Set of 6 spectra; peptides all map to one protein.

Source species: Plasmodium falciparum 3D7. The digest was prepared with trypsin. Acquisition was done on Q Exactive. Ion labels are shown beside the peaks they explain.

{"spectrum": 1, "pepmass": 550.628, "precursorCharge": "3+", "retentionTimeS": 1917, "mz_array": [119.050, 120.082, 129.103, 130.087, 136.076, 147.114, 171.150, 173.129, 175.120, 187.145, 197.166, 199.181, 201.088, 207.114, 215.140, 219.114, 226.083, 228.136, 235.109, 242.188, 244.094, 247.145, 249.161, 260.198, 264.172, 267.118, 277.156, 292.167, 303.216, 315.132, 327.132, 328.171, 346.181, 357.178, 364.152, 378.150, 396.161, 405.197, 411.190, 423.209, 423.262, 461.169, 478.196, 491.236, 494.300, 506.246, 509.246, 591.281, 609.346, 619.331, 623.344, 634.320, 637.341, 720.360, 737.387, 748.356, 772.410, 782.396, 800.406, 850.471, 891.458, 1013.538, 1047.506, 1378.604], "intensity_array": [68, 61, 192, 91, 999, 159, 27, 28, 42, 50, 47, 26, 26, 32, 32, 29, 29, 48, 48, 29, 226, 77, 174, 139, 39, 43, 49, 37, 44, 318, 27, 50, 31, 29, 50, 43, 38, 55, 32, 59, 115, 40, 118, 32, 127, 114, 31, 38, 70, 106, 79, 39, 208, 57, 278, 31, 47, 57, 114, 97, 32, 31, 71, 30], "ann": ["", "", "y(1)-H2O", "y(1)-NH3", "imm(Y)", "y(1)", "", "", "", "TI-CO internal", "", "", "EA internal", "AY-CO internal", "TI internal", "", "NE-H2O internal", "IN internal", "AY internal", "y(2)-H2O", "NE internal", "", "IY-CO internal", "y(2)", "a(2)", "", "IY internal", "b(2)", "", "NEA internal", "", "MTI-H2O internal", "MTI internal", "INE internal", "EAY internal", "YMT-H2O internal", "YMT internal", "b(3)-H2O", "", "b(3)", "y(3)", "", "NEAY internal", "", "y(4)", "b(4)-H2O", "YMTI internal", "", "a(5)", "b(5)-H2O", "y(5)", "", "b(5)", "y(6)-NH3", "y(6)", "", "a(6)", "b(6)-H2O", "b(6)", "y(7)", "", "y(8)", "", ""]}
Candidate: KYMTIYINEAYIK (confidence 0.90)

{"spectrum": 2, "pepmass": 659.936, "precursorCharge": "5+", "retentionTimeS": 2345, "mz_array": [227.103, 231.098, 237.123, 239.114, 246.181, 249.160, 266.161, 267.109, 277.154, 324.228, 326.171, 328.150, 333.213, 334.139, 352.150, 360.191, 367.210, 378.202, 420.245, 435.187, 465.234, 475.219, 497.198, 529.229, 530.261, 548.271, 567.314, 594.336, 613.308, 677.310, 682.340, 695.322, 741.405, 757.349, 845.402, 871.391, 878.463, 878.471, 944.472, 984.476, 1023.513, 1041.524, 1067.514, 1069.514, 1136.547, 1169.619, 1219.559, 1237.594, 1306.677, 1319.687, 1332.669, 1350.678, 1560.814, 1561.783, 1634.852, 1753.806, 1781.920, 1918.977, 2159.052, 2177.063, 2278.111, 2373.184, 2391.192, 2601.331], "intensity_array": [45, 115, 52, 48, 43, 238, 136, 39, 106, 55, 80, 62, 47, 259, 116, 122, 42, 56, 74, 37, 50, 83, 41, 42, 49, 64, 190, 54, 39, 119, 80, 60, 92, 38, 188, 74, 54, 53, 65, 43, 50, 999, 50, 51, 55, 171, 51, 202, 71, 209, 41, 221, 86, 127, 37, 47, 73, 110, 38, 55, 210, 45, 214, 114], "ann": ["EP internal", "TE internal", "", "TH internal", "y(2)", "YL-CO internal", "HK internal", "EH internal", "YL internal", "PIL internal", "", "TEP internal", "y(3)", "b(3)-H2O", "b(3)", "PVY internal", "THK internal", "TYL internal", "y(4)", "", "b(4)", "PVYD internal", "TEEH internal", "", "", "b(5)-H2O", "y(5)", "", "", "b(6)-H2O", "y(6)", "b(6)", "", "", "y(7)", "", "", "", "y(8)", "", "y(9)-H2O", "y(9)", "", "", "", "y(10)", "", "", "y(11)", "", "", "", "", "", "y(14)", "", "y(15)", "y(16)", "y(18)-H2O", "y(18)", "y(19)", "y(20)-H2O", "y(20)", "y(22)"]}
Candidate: STYLTEPILTEEHFNLTHKPVYDFSSVK (confidence 0.99)

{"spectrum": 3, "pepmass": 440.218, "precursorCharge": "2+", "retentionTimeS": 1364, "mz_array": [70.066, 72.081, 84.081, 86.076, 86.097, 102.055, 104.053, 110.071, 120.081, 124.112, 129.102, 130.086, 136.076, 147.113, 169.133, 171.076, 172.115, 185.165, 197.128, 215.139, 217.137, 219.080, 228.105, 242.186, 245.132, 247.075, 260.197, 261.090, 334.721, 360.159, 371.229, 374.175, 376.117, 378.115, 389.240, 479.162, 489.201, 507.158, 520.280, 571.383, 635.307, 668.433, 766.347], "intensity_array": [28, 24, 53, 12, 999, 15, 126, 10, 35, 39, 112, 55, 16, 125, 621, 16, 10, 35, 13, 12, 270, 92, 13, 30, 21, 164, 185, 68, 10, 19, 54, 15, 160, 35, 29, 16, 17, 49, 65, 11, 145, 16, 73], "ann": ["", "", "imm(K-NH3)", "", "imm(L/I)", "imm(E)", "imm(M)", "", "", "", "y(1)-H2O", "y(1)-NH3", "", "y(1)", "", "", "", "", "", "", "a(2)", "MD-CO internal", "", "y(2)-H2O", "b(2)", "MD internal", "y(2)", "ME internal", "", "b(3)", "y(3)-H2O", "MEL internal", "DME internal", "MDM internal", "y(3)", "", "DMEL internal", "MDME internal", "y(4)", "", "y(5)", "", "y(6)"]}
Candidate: LMDMELK (confidence 0.99)

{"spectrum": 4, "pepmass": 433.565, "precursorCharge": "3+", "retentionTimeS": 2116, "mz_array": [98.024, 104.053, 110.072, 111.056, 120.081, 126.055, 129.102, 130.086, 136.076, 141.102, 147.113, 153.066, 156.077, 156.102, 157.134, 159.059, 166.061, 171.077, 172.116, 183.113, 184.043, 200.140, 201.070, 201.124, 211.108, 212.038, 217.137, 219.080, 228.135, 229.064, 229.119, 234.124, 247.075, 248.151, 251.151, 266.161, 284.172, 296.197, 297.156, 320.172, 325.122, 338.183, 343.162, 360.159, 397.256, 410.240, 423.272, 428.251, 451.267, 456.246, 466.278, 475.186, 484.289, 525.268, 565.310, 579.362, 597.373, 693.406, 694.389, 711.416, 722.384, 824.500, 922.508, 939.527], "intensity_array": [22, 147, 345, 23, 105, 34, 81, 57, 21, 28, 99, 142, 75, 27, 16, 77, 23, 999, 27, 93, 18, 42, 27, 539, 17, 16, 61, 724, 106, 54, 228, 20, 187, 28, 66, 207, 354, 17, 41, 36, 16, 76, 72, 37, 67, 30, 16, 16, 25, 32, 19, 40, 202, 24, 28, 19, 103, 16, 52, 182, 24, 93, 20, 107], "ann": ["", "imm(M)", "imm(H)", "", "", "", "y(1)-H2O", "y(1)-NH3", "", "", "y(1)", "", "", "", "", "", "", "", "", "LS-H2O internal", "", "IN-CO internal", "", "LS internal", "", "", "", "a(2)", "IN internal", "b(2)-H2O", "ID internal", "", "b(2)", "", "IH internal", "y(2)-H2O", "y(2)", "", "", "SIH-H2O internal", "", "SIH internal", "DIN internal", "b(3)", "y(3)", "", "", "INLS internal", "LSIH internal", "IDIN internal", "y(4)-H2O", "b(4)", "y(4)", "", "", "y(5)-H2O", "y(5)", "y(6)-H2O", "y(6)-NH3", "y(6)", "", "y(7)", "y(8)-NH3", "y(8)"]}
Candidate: DMIDINLSIHK (confidence 0.99)

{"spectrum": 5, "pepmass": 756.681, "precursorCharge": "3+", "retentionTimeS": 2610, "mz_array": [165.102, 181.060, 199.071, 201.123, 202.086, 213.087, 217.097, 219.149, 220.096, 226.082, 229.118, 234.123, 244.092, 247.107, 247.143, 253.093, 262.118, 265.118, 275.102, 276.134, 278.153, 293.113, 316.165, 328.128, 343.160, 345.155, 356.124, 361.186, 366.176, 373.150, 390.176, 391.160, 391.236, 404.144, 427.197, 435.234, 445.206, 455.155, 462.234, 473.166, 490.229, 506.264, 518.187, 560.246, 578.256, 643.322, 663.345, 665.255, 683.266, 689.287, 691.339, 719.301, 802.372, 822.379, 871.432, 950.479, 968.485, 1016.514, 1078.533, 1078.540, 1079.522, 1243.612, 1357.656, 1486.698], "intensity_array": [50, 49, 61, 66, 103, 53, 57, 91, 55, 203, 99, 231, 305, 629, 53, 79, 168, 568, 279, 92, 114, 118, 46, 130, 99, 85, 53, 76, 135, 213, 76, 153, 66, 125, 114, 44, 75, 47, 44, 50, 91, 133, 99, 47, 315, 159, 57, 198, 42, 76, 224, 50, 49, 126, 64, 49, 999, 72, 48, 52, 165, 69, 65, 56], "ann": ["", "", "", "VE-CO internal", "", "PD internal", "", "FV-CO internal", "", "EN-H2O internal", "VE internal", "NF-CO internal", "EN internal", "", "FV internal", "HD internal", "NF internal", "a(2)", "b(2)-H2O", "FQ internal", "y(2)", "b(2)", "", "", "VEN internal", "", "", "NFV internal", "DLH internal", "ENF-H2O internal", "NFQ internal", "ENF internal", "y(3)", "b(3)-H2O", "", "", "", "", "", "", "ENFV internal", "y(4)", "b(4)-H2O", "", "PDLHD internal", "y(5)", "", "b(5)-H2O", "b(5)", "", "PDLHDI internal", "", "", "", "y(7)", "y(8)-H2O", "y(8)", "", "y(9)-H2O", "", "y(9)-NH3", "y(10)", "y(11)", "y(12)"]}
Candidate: EYENFVENFQPDLHDIMK (confidence 0.99)

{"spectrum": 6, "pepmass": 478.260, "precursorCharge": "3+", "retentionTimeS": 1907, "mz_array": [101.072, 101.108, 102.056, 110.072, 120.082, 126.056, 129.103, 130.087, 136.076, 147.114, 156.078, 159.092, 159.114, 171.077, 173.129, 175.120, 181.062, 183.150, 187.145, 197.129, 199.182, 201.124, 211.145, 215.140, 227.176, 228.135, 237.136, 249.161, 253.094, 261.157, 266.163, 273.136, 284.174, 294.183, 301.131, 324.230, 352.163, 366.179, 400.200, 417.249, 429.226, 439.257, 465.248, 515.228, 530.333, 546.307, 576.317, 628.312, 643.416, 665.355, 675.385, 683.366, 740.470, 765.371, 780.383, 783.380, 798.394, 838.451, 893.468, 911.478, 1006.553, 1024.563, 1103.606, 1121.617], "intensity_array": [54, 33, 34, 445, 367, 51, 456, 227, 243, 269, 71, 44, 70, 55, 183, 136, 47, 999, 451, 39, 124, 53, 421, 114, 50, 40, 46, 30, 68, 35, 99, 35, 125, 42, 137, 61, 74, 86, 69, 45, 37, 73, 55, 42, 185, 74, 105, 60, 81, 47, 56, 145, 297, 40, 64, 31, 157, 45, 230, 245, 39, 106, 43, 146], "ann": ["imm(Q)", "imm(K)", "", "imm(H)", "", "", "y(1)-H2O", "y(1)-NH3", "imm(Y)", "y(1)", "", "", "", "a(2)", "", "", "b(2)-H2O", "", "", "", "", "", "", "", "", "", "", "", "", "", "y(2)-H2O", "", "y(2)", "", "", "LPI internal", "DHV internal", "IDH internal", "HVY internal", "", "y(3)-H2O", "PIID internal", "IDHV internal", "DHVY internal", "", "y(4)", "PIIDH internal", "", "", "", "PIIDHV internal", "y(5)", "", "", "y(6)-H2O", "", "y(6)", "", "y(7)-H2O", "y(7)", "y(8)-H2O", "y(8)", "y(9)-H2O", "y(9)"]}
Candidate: [-17.0265]-QSLPIIDHVYHK (confidence 0.90)

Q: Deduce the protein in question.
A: High molecular weight rhoptry protein 2 (RhopH2, C0H571).

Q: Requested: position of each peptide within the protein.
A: LMDMELK (279-285), EYENFVENFQPDLHDIMK (502-519), QSLPIIDHVYHK (771-782), DMIDINLSIHK (885-895), KYMTIYINEAYIK (1254-1266), STYLTEPILTEEHFNLTHKPVYDFSSVK (1295-1322).

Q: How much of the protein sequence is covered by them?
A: Together they cover 89 out of 1378 residues (6%).